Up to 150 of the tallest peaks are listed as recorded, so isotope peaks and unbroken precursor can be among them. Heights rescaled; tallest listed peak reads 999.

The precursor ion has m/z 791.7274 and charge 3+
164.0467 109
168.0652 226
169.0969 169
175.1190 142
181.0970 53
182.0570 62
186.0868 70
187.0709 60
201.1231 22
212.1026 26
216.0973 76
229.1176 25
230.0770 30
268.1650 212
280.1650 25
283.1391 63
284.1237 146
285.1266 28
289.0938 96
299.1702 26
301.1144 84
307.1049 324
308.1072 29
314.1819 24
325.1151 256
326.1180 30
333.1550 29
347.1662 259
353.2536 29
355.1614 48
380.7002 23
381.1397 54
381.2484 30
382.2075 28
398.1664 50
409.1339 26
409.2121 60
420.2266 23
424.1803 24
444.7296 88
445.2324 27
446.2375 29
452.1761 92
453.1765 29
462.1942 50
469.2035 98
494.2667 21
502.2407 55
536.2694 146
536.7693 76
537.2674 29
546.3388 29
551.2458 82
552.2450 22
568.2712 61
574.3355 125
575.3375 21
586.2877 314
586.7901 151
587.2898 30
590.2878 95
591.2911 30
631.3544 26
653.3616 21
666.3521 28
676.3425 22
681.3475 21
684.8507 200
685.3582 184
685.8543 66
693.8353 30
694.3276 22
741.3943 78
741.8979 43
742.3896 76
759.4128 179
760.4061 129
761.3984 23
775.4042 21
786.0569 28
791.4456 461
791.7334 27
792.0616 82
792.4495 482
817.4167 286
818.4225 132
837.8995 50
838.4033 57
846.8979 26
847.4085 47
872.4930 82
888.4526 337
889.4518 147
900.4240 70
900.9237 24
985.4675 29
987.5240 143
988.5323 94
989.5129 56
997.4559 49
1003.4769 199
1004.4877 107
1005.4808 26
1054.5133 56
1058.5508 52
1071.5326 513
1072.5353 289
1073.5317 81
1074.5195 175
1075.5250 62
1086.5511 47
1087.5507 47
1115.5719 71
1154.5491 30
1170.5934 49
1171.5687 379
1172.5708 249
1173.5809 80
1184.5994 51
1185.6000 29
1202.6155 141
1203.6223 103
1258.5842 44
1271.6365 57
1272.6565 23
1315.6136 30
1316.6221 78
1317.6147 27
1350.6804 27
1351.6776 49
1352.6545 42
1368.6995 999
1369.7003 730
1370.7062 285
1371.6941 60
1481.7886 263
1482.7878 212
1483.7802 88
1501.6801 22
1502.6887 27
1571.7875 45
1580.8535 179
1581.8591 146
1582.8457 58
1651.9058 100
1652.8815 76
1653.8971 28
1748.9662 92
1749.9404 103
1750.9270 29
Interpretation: KGQFIGQIDAGSPADAGGLKDGDR (90%)
Modified residues: none
Elemental formula: C100H161N31O36
Error: -4.9 ppm
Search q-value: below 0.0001
From protein: SLC9A3R1 (MEDL_3036, A0A8S3PUB7)
Residues: 359-382
Species: Mytilus edulis
Order taken from the database: K1-Q3, F4-I5, G18-L19, G22-D23
Assignments:
| m/z | ion |
|---|---|
| 175.1190 | y1 |
| 347.1662 | y3 |
| 462.1942 | y4 |
| 590.2878 | y5 |
| 380.7002 | y7^2+ |
| 817.4167 | y8 |
| 409.2121 | y8^2+ |
| 888.4526 | y9 |
| 444.7296 | y9^2+ |
| 1003.4769 | y10 |
| 502.2407 | y10^2+ |
| 1074.5195 | y11 |
| 1171.5687 | y12 |
| 586.2877 | y12^2+ |
| 1315.6136 | y14 |
| 693.8353 | y15^2+ |
| 1501.6801 | y16 |
| 900.4240 | y19^2+ |
| 314.1819 | b3 |
| 574.3355 | b5 |
| 631.3544 | b6 |
| 759.4128 | b7 |
| 872.4930 | b8 |
| 987.5240 | b9 |
| 494.2667 | b9^2+ |
| 1058.5508 | b10 |
| 1115.5719 | b11 |
| 1202.6155 | b12 |
| 985.4675 | y10-18 |
| 1154.5491 | y12-17 |
| 169.0969 | b2-17 |
| 741.3943 | b7-18 |
| 1184.5994 | b12-18 |
| 546.3388 | a5 |
| 786.0569 | parent-17^3+ |
| 791.7334 | parent^3+ |
| 186.0868 | int. AGG |
| 216.0973 | int. AGS |
| 284.1237 | int. PAD |
| 299.1702 | int. IGQ |
| 301.1144 | int. DAGG |
| 333.1550 | int. GQF |
| 355.1614 | int. PADA |
| 446.2375 | int. GQFI |
| 469.2035 | int. PADAGG |
| 285.1266 | int. PAD 13C |
| 445.2324 | y9^2+ 13C |
| 575.3375 | b5 13C |
| 586.7901 | y12^2+ 13C |
| 587.2898 | y12^2+ 13C2 |
| 591.2911 | y5 13C |
| 818.4225 | y8 13C |
| 889.4518 | y9 13C |
| 900.9237 | y19^2+ 13C |
| 988.5323 | b9 13C |
| 1004.4877 | y10 13C |
| 1075.5250 | y11 13C |
| 1172.5708 | y12 13C |
| 1173.5809 | y12 13C2 |
| 1185.6000 | b12-18 13C |
| 1203.6223 | b12 13C |
| 1502.6887 | y16 13C |

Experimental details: Material from Mytilus edulis was analysed. Sample details: material: digestive gland mitochondria; extract: phosphoprotein enrichment; treatment: hypoxia-reoxygenation (10 min anoxia, 15 min reoxygenation). Protein cleavage by trypsin. Spectrometer: Q Exactive.